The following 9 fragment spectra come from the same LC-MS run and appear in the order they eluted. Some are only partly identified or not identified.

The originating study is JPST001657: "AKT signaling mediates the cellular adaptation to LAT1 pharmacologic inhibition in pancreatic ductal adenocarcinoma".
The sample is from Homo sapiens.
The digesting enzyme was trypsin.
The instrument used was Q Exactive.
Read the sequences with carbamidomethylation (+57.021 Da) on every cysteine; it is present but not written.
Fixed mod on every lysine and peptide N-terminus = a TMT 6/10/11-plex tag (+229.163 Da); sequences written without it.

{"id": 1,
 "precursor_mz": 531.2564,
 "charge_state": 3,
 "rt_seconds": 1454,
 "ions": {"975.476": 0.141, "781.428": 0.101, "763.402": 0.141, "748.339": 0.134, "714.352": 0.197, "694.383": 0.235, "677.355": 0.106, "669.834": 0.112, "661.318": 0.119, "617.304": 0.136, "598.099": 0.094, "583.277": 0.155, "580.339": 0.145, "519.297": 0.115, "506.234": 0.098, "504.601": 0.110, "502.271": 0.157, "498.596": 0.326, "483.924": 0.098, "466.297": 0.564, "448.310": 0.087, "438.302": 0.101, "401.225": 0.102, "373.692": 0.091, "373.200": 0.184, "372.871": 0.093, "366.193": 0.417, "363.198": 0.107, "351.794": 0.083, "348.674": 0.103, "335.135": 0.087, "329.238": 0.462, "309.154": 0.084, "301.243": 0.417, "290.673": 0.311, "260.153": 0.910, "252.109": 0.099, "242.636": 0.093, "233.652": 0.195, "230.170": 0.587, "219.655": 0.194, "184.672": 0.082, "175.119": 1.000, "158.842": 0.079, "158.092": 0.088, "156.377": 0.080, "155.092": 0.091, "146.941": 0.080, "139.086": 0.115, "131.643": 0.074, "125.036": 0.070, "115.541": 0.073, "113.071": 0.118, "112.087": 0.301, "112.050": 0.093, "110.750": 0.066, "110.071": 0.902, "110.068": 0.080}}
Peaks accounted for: 175.119 y1 +R, 519.297 y4 +TSR, 260.153 y4 2+, 366.193 y6 2+ +PD, 329.238 b1 +V, 466.297 b2 +H, 233.652 b2 2+, 580.339 b3 +N, 290.673 b3 2+, 694.383 b4 +N, 158.092 y1-NH3, 401.225 y3-NH3, 502.271 y4-NH3, 617.304 y5-NH3, 309.154 y5-NH3 2+, 714.352 y6-NH3, 583.277 y10-H3PO4 2+, 677.355 b4-NH3, 763.402 b5-H3PO4, 975.476 b7-H3PO4, 301.243 a1, 438.302 a2, 498.596 parent-H3PO4 3+, 252.109 internal-HN, 110.071 imm. H, 112.087 imm. R-NH3, 230.170 whole tag
Assignment: VHNNS[+79.9663]PDTSRR (confident, 99%)
PTMs: phosphorylation on S5
Elemental formula: C58[13C]4H104N22[15N]O24P
Calculated monoisotopic mass: 1590.7467 Da
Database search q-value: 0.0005
Taxon: Homo sapiens
Measured neutral mass: 1590.747 Da
Stretches of unproven order: P6-D7, T8-R10

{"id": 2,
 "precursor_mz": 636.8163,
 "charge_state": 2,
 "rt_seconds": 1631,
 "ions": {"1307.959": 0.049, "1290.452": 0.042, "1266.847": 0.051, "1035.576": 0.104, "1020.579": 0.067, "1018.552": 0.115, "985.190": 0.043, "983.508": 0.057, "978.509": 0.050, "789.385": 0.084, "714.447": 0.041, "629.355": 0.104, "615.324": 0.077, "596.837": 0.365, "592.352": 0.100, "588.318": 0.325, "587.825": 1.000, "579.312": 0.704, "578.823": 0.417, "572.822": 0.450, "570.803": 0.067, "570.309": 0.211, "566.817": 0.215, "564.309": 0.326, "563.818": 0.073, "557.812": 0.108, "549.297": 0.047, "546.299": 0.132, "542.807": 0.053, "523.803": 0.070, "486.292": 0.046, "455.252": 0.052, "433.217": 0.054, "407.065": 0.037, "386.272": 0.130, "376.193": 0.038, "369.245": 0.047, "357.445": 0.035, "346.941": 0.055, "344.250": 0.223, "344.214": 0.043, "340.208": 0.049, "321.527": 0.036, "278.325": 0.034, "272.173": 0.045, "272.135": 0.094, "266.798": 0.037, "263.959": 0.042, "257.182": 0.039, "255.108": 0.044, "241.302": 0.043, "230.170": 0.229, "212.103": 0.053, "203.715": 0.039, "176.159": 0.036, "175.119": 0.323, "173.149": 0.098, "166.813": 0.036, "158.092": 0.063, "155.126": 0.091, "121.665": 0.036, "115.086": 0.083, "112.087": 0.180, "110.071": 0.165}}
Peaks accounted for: 175.119 y1 +R, 376.193 y3 +SN, 433.217 y4 +G, 546.299 y5 +L, 386.272 b1 +R, 158.092 y1-NH3, 272.135 y2-NH3, 615.324 y6-H3PO4, 789.385 y8-H3PO4, 629.355 b4-H3PO4, 587.825 parent-H3PO4 2+, 112.087 imm. R-NH3, 230.170 whole tag
Assignment: RSSS[+79.9663]LGSNR (probable, 90%)
PTMs: phosphorylation on S4
Elemental formula: C44[13C]4H87N17[15N]O20P
Calculated monoisotopic mass: 1271.6186 Da
Taxon: Homo sapiens
Measured neutral mass: 1271.618 Da
Stretches of unproven order: S2-S4, S7-N8

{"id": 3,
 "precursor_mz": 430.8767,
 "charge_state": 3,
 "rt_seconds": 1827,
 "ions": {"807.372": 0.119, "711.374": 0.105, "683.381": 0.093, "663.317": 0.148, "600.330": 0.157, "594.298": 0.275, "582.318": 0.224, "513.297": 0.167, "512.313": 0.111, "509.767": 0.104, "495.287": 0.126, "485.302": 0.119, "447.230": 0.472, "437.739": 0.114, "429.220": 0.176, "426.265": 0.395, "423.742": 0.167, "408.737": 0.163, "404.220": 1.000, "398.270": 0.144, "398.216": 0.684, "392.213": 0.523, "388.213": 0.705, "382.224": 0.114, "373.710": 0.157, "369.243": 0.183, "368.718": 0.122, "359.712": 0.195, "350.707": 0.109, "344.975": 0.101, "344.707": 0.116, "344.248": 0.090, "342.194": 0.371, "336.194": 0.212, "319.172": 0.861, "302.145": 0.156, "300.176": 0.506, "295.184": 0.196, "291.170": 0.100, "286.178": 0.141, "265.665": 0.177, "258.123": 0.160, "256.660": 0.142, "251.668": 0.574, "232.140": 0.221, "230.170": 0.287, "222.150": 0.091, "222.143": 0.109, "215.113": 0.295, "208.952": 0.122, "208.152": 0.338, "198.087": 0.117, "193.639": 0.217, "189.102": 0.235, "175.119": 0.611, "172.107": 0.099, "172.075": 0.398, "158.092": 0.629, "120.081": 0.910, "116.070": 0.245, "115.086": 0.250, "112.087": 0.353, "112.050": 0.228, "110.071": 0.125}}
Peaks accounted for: 175.119 y1 +R, 232.140 y2 +G, 319.172 y3 +S, 447.230 y4 +Q, 594.298 y5 +F, 193.639 b1 2+ +R, 222.150 b2 2+ +G, 265.665 b3 2+ +S, 158.092 y1-NH3, 215.113 y2-NH3, 302.145 y3-NH3, 429.220 y4-H2O, 663.317 y6-H3PO4, 807.372 y8-H3PO4, 426.265 b2-NH3, 512.313 b3-H2O, 513.297 b3-NH3, 256.660 b3-H2O 2+, 300.176 b4-H3PO4 2+, 373.710 b5-H3PO4 2+, 437.739 b6-H3PO4 2+, 509.767 b8-H3PO4 2+, 398.216 parent-H3PO4 3+, 112.087 imm. R-NH3, 120.081 imm. F, 230.170 whole tag
Assignment: RGSS[+79.9663]FQSGR (probable, 95%)
PTMs: phosphorylation on S4
Elemental formula: C47[13C]4H85N17[15N]O19P
Calculated monoisotopic mass: 1289.6081 Da
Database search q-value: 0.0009
Taxon: Homo sapiens
Measured neutral mass: 1289.608 Da
Stretches of unproven order: none

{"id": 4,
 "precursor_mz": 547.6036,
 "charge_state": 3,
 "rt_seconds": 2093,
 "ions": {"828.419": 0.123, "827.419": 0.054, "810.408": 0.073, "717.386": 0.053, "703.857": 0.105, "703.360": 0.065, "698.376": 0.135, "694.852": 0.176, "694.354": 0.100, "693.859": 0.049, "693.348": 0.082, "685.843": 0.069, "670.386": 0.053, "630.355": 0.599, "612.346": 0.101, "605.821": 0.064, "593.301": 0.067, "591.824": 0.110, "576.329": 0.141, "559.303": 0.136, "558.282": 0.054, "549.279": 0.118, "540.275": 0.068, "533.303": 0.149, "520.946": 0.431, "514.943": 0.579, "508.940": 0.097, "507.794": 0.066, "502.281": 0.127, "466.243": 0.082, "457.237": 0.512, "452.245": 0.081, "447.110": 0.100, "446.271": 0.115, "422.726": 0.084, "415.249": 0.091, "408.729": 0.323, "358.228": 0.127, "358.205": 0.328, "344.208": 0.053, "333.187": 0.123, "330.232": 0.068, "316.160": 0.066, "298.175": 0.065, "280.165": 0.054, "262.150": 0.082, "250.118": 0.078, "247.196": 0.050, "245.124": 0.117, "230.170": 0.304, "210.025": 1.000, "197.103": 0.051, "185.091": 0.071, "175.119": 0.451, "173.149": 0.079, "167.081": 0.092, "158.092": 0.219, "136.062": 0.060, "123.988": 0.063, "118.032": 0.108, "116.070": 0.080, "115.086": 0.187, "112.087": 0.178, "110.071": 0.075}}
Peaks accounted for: 175.119 y1 +R, 262.150 y2 +S, 333.187 y3 +A, 446.271 y4 +L, 533.303 y5 +S, 630.355 y6 +P, 358.228 b1 +Q, 415.249 b2 +G, 502.281 b3 +S, 559.303 b4 +G, 358.205 b5 2+ +R, 422.726 b6 2+ +E, 158.092 y1-NH3, 245.124 y2-NH3, 316.160 y3-NH3, 612.346 y6-H2O, 828.419 y8-H3PO4, 593.301 y12-H3PO4 2+, 698.376 b5-NH3, 827.419 b6-NH3, 457.237 b7-H3PO4 2+, 549.279 b9-H3PO4 2+, 605.821 b10-H3PO4 2+, 330.232 a1, 514.943 parent-H3PO4 3+, 167.081 internal-PS-H2O, 185.091 internal-PS, 280.165 internal-PSL-H2O, 298.175 internal-PSL, 112.087 imm. R-NH3, 230.170 whole tag
Assignment: QGSGRES[+79.9663]PSLASR (confident, 99%)
PTMs: phosphorylation on S7
Elemental formula: C60[13C]4H111N21[15N]O26P
Calculated monoisotopic mass: 1639.7882 Da
Taxon: Homo sapiens
Measured neutral mass: 1639.789 Da
Stretches of unproven order: none

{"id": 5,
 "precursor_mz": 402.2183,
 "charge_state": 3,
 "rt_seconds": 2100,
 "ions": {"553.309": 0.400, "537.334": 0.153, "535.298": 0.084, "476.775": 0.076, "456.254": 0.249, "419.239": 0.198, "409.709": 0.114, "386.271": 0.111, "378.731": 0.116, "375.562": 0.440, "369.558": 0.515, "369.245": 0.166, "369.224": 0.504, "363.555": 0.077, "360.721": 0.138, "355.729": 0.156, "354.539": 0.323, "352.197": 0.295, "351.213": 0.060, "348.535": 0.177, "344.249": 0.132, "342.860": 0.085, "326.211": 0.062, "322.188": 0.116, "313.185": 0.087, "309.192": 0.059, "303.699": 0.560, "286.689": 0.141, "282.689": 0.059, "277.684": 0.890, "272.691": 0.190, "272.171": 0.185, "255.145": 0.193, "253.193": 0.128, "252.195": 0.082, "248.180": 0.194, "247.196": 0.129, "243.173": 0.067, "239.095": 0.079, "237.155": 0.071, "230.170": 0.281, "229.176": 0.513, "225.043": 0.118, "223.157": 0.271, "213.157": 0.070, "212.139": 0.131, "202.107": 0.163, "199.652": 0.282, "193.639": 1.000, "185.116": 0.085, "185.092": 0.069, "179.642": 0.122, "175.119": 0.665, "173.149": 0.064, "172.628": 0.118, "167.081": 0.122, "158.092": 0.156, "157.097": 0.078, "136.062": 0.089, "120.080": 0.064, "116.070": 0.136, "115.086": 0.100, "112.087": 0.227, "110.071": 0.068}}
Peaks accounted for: 175.119 y1 +R, 272.171 y2 +P, 369.224 y3 +P, 185.116 y3 2+, 456.254 y4 +S, 553.309 y5 +P, 386.271 b1 +R, 193.639 b1 2+, 243.173 b2 2+ +V, 158.092 y1-NH3, 255.145 y2-NH3, 351.213 y3-H2O, 352.197 y3-NH3, 535.298 y5-H2O, 277.684 b3-H3PO4 2+, 326.211 b4-H3PO4 2+, 409.709 b5-H2O 2+, 369.558 parent-H3PO4 3+, 157.097 internal-PS-CO, 167.081 internal-PS-H2O, 185.092 internal-PS, 112.087 imm. R-NH3, 230.170 whole tag
Assignment: RVS[+79.9663]PSPPR (confident, 99%)
PTMs: phosphorylation on S3
Elemental formula: C46[13C]4H87N15[15N]O16P
Calculated monoisotopic mass: 1203.6328 Da
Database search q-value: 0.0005
Taxon: Homo sapiens
Measured neutral mass: 1203.633 Da
Stretches of unproven order: none

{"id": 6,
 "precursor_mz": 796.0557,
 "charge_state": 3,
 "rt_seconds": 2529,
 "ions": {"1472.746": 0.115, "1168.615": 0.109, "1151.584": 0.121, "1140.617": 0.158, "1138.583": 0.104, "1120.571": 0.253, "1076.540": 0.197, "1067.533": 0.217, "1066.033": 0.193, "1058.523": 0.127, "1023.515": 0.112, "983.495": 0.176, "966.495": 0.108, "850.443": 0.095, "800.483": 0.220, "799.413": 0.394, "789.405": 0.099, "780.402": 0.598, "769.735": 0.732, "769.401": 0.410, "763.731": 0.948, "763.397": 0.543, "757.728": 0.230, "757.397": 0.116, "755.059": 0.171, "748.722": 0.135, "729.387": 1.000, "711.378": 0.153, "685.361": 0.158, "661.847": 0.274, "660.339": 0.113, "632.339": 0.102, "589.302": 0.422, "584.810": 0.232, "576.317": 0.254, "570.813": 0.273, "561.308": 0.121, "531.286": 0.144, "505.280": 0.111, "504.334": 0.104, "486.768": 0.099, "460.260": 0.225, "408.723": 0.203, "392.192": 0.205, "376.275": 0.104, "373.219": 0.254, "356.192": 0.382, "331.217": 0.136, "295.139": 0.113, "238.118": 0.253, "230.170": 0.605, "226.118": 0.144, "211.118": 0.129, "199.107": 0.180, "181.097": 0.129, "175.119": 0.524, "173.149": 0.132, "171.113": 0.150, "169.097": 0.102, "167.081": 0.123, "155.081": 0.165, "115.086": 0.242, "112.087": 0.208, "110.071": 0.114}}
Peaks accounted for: 175.119 y1 +R, 373.219 y3 +PT, 531.286 y5 +GT, 632.339 y6 +T, 729.387 y7 +P, 331.217 b1 +T, 460.260 b2 +E, 589.302 b3 +E, 660.339 b4 +A, 408.723 b5 2+ +R, 1168.615 b9, 584.810 b9 2+, 661.847 b11 2+ +PG, 356.192 y3-NH3, 711.378 y7-H2O, 966.495 y10-H3PO4, 1023.515 y11-H3PO4, 1120.571 y12-H3PO4, 1472.746 y16-H3PO4, 850.443 y18-H3PO4 2+, 799.413 b5-NH3, 983.495 b7-NH3, 1151.584 b9-NH3, 780.402 b14-H3PO4 2+, 561.308 a3, 1140.617 a9, 763.397 parent-H3PO4 3+, 155.081 internal-PG, 169.097 internal-PA, 171.113 internal-PT-CO, 181.097 internal-PT-H2O, 199.107 internal-PT, 226.118 internal-APG, 112.087 imm. R-NH3, 230.170 whole tag, 763.731 parent-H3PO4 3+ 13C
Assignment: TEEARPSPAPGPGT[+79.9663]PTGTPTR (confident, 99%)
PTMs: phosphorylation on T14
Elemental formula: C95[13C]4H162N28[15N]O37P
Calculated monoisotopic mass: 2385.1529 Da
Taxon: Homo sapiens
Measured neutral mass: 2385.145 Da
Stretches of unproven order: P6-A9, P10-G11, P12-T14, G17-T18, P19-T20

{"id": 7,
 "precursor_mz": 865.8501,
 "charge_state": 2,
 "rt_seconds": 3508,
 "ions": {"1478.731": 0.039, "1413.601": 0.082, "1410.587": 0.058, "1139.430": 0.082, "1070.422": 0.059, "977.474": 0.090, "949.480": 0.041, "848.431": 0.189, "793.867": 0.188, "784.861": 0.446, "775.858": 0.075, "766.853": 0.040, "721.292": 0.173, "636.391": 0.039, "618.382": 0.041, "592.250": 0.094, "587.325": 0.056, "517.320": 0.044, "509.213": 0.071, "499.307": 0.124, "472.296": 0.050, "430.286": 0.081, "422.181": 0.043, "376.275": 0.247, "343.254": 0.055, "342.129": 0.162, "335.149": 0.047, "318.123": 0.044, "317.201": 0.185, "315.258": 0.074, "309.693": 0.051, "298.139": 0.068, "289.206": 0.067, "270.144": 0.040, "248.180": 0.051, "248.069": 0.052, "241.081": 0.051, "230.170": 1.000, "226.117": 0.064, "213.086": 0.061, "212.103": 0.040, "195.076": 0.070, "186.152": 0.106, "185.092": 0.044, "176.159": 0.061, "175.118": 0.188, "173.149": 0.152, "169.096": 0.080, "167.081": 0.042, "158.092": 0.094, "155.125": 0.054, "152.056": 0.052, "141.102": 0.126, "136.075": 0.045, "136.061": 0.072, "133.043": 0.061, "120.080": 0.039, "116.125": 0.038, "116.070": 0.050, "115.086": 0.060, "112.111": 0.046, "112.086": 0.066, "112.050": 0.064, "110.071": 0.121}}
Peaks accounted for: 175.118 y1 +R, 335.149 y2 +C, 422.181 y3 +S, 509.213 y4 +S, 317.201 b1 +S, 430.286 b2 +L, 517.320 b3 +S, 158.092 y1-NH3, 318.123 y2-NH3, 592.250 y5-CH4SO, 721.292 y6-CH4SO, 499.307 b3-H2O, 848.431 b6-H3PO4, 977.474 b7-H3PO4, 289.206 a1, 112.086 imm. R-NH3, 120.080 imm. F, 133.043 imm. C(cam), 230.170 whole tag
Assignment: SLSFS[+79.9663]DEM[+15.9949]SSCR (likely, 75%) / SLS[+79.9663]FSDEM[+15.9949]SSCR (unlikely, 25%)
Taxon: Homo sapiens
Measured neutral mass: 1729.686 Da

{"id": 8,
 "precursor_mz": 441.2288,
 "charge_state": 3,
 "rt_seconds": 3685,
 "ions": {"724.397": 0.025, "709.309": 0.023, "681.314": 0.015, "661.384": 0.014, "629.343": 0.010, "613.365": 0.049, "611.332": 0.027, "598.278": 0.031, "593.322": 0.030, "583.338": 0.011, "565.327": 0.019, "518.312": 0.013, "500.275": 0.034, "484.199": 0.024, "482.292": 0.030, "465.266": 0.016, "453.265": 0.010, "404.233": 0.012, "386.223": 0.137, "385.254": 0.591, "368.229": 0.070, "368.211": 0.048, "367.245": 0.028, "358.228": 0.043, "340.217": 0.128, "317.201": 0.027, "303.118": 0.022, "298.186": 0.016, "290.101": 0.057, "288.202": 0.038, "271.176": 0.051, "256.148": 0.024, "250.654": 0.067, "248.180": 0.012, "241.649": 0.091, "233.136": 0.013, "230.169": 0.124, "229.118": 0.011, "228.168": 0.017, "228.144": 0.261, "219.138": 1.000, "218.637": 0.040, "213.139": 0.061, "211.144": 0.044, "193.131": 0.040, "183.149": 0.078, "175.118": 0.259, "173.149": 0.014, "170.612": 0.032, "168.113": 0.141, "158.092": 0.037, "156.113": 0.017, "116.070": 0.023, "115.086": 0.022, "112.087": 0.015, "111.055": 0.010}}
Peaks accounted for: 175.118 y1 +R, 288.202 y2 +L, 385.254 y3 +P, 193.131 y3 2+, 613.365 y5 +LD, 317.201 b1 +S, 484.199 b2 +S[+79.9663], 709.309 b4 +PQ, 158.092 y1-NH3, 271.176 y2-NH3, 367.245 y3-H2O, 368.229 y3-NH3, 724.397 y6-NH3, 386.223 b2-H3PO4, 611.332 b4-H3PO4, 681.314 a4, 112.087 imm. R-NH3, 230.169 whole tag
Assignment: SS[+79.9663]PQLDPLR (confident, 98%)
PTMs: phosphorylation on S2
Elemental formula: C51[13C]4H94N14[15N]O20P
Calculated monoisotopic mass: 1320.6642 Da
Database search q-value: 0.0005
Taxon: Homo sapiens
Measured neutral mass: 1320.665 Da
Stretches of unproven order: P3-Q4, L5-D6

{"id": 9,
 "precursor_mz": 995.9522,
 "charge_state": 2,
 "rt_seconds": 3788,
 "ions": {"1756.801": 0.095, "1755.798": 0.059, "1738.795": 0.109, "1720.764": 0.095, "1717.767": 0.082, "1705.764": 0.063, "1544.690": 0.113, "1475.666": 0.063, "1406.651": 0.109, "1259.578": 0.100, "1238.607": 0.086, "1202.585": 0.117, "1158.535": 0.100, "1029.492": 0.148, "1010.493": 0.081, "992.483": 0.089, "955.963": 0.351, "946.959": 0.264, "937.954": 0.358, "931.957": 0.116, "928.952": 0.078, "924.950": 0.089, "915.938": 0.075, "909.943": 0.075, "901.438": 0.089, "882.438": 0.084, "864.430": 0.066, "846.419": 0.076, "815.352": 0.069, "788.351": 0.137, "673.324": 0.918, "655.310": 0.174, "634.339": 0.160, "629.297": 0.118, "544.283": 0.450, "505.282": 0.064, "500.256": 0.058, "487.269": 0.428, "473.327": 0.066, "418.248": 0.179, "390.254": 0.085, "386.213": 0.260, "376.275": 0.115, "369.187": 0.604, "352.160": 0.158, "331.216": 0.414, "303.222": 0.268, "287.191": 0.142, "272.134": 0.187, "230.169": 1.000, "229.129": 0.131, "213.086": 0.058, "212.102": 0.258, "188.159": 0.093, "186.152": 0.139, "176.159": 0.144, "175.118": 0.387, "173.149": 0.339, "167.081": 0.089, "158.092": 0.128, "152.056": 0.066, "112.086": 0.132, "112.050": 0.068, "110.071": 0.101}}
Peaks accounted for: 175.118 y1 +R, 386.213 y3 +PN, 544.283 y5 +GT, 673.324 y6 +E, 788.351 y7 +D, 901.438 y8 +L, 1029.492 y9 +Q, 1158.535 y10 +E, 1259.578 y11 +T, 1406.651 y12 +F, 331.216 b1 +T, 418.248 b2 +S, 158.092 y1-NH3, 272.134 y2-NH3, 369.187 y3-NH3, 655.310 y6-H2O, 1475.666 y13-H3PO4, 634.339 b4-H3PO4, 815.352 b5-H2O, 864.430 b6-H3PO4, 992.483 b7-H3PO4, 303.222 a1, 390.254 a2, 946.959 parent-H3PO4 2+, 212.102 internal-PN, 112.086 imm. R-NH3, 230.169 whole tag
Assignment: TSS[+79.9663]FTEQLDEGTPNR (probable, 95%)
PTMs: phosphorylation on S3
Elemental formula: C77[13C]4H129N21[15N]O34P
Calculated monoisotopic mass: 1989.8884 Da
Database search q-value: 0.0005
Taxon: Homo sapiens
Measured neutral mass: 1989.890 Da
Stretches of unproven order: G11-T12, P13-N14